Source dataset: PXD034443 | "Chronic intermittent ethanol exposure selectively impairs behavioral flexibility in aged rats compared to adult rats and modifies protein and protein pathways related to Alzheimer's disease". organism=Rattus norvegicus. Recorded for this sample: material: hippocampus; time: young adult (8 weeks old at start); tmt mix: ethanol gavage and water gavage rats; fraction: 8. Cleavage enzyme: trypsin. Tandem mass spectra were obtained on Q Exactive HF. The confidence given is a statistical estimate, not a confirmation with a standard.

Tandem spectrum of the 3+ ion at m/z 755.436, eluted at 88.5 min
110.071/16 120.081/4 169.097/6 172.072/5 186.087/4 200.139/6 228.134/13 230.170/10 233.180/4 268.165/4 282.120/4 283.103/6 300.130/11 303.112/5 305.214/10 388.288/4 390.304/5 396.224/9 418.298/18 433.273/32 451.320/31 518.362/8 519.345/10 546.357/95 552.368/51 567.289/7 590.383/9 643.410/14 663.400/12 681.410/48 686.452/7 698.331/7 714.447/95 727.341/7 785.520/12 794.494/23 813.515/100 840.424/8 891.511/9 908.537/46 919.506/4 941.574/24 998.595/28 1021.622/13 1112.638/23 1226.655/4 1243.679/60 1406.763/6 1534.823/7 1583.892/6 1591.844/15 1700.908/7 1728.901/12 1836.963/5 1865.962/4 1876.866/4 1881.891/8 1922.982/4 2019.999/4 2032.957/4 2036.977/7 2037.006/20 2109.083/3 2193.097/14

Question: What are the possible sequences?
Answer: (tmtpro)-QIPAVQGNMINLETK(tmtpro) (confidence 99%)

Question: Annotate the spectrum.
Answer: {"169.097": "internal PA", "172.072": "internal GN", "186.087": "internal QG", "200.139": "internal VQ-CO", "228.134": "internal VQ", "268.165": "internal PAV", "300.130": "internal QGN", "303.112": "internal GNM", "305.214": "whole tag", "396.224": "internal PAVQ", "433.273": "b1", "451.320": "y1", "518.362": "a2", "546.357": "b2", "552.368": "y2", "567.289": "internal PAVQGN", "643.410": "b3", "663.400": "y3-H2O", "681.410": "y3", "686.452": "a4", "714.447": "b4", "785.520": "a5", "794.494": "y4", "813.515": "b5", "891.511": "y5-NH3", "908.537": "y5", "941.574": "b6", "998.595": "b7", "1021.622": "y6", "1112.638": "b8", "1226.655": "b9-NH3", "1243.679": "b9", "1583.892": "b12"}

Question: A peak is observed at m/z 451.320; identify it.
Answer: Peak at m/z 451.320, assigned y1: the last residue (K), charge 1+.

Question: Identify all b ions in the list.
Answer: b1, b2, b3, b4, b5, b6, b7, b8, b9 and b12.